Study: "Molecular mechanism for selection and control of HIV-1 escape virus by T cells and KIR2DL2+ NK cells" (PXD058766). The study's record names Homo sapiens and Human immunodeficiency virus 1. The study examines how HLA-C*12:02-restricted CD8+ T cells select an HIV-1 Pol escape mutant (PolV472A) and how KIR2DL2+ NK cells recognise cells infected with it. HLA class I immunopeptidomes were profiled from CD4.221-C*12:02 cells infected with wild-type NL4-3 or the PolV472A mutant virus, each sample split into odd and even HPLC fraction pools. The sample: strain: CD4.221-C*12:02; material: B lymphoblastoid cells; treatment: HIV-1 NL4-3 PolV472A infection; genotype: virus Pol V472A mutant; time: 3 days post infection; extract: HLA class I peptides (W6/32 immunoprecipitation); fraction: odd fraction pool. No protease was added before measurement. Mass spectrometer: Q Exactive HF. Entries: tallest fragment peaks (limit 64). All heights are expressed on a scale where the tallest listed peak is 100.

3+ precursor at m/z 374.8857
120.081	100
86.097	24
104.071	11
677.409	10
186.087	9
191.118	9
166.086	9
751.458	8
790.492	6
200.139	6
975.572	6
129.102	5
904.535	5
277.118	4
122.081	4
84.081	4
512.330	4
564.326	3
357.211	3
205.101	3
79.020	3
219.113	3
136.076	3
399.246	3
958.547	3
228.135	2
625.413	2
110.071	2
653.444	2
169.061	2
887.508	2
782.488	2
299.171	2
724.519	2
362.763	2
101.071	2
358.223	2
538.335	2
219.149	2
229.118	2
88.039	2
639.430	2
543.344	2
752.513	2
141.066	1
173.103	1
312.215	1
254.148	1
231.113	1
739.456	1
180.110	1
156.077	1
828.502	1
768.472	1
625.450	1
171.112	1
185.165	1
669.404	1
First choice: FANLIRNKF, probability 99%
Precursor mass error: +0.6 ppm; Intensity explained: 70%; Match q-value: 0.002; Protein: Transmembrane and coiled-coil domain protein 3 (TMCC3, Q9ULS5); Protein's organism: Homo sapiens; Residues whose order the peaks leave open: R6-K8
Peak annotations: {"immonium K-NH3": 84.081, "immonium L/I": 86.097, "immonium F": 120.081, "y1": 166.086, "AN internal": 186.087, "a2": 191.118, "NL-CO internal": 200.139, "b2": 219.113, "NL internal": 228.135, "ANL internal": 299.171, "RNK internal": 399.246, "IRNK internal": 512.330, "y4": 564.326, "y5": 677.409, "y6": 790.492, "y7-NH3": 887.508, "y7": 904.535, "y8-NH3": 958.547, "y8": 975.572}